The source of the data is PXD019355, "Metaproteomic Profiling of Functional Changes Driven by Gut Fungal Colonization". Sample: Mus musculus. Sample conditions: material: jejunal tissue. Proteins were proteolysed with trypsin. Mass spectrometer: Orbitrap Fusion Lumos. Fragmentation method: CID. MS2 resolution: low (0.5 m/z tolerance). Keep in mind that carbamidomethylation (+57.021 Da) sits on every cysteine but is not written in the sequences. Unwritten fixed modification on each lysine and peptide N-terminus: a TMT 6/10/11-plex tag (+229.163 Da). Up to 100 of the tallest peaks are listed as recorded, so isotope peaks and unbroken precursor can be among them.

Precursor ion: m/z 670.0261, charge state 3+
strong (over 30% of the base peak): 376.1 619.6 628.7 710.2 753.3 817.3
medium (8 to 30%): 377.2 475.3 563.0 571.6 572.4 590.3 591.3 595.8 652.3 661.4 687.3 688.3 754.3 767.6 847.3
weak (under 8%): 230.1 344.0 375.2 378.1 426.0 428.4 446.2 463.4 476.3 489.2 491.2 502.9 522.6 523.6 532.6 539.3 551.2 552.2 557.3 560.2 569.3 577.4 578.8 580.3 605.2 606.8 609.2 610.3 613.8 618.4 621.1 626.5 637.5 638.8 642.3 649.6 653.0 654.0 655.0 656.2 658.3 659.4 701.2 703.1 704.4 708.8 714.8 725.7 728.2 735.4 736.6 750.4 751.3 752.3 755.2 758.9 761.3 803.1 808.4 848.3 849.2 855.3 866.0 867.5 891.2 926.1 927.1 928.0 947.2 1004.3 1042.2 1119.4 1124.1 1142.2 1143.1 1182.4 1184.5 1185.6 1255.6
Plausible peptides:
  DGN(+0.98)GIPAADTLYDVK (prob. 90%)
Modifications: deamidation on N3 | Formula: C83[13C]8H144N18[15N]2O30 | Calculated mass: 2007.0566 Da | Share of listed intensity explained: 70% | Cleavages seen: 7 of 14 | Taxon: Mus musculus | Stretches of unproven order: D1-I5, P6-A7, A8-T10
Assignments: 376.1 (y1), 475.3 (y2), 590.3 (y3), 753.3 (y4), 577.4 (y8++), 661.4 (y10++), 687.3 (b5), 855.3 (b7), 571.6 (b10++), 1255.6 (b11), 628.7 (b11++), 710.2 (b12++), 767.6 (b13++), 817.3 (b14++), 735.4 (y4-H2O), 652.3 (y10-H2O++), 563.0 (b10-H2O++), 619.6 (b11-H2O++), 489.2 (a3), 377.2 (y1 M+1), 476.3 (y2 M+1), 591.3 (y3 M+1), 688.3 (b5 M+1), 754.3 (y4 M+1)